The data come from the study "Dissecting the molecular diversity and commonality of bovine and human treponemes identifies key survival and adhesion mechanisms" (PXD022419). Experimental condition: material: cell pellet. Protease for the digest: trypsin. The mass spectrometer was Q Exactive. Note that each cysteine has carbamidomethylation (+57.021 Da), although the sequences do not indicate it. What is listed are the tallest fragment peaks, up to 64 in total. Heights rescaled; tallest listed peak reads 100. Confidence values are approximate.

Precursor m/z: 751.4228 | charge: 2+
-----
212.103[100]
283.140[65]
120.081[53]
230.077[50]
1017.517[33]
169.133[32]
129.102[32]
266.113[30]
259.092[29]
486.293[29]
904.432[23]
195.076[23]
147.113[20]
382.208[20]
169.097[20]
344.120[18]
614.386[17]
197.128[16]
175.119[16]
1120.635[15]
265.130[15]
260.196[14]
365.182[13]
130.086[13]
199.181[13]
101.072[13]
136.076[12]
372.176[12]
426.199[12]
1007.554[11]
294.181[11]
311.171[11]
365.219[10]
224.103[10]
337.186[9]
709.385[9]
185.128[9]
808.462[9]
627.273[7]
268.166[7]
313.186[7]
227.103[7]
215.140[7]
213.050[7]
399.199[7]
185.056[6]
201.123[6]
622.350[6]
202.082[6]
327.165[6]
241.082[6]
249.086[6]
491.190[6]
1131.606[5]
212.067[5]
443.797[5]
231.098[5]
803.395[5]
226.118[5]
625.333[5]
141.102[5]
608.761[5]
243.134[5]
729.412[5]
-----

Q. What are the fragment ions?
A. 147.113 = y1, 294.181 = y2, 365.219 = y3, 622.350 = y6, 709.385 = y7, 808.462 = y8, 1007.554 = y10, 1120.635 = y11, 212.103 = b2, 283.140 = b3, 382.208 = b4, 129.102 = y1-H2O, 130.086 = y1-NH3, 195.076 = b2-NH3, 265.130 = b3-H2O, 266.113 = b3-NH3, 365.182 = b4-NH3, 141.102 = PA-CO internal, 169.097 = PA internal, 185.128 = LA internal, 201.123 = TV internal, 268.166 = PAV internal, 313.186 = LAQ internal, 101.072 = imm. Q, 120.081 = imm. F

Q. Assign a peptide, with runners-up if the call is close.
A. NPAVLAQVSGTVAFK
Conf.: confident
Next best: none
Probable co-eluting peptide: NDNFPVNDSGFTVIDKPEIK/3 at m/z 750.38, with 230.077 = b2, 260.196 = y2, 344.120 = b3, 486.293 = y4, 491.190 = b4, 614.386 = y5, 729.412 = y6